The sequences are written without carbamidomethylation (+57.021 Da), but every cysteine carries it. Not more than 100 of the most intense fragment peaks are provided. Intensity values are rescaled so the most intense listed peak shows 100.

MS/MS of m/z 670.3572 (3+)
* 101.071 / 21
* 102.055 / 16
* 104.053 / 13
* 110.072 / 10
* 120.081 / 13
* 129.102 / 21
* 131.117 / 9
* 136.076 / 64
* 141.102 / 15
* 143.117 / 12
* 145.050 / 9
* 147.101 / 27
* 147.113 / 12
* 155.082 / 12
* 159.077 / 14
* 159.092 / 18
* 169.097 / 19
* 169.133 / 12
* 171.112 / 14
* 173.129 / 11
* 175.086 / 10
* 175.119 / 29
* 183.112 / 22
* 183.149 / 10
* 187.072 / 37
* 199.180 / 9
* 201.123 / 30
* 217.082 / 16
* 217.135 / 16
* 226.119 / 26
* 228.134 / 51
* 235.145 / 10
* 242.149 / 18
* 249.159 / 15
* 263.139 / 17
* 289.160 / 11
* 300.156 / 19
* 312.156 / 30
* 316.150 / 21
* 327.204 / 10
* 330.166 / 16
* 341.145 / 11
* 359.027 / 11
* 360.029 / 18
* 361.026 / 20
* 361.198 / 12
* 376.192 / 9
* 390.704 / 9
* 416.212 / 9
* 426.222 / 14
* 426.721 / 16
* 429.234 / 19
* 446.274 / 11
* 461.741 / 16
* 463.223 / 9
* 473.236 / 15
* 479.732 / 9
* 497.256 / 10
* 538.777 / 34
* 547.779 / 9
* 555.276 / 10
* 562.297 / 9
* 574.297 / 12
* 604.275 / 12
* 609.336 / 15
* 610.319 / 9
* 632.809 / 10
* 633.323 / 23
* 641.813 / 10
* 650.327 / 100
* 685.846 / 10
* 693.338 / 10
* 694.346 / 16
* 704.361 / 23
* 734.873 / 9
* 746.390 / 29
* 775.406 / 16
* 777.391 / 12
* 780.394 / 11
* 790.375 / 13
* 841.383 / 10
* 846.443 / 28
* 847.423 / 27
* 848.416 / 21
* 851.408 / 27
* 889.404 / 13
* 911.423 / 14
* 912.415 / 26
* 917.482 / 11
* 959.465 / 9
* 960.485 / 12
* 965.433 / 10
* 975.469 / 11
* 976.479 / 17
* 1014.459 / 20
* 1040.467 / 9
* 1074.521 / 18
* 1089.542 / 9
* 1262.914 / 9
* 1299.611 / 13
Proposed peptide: LSEVLPAPQDNVHYSALR (very high)
Modified residues: none
Calculated mass: 2008.0378 Da
Precursor mass error: +6.0 ppm
Bond coverage: 10 of 17
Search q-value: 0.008
Source protein: Cilia- and flagella-associated protein 46 (CFAP46, A8ICS9)
Neutral mass: 2008.050 Da
Order taken from the database: L1-S2, L5-P6, P8-Q9, D10-V12, S15-L17
Identified fragments: 175.119 = y1 | 446.274 = y4 | 609.336 = y5 | 746.390 = y6 | 1074.521 = y9 | 650.327 = y11++ | 685.846 = y12++ | 201.123 = b2 | 330.166 = b3 | 429.234 = b4 | 641.813 = y11-NH3++ | 183.112 = b2-H2O | 312.156 = b3-H2O | 173.129 = a2 | 316.150 = SEV internal | 341.145 = PQD internal | 101.071 = immonium Q | 102.055 = immonium E | 110.072 = immonium H | 136.076 = immonium Y

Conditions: Taxon: Chlamydomonas reinhardtii. Experimental condition: strain: 21gr (CC-1690, mt+); genotype: wild type; material: cilia. enzyme=trypsin. Acquired on Q Exactive HF with HCD.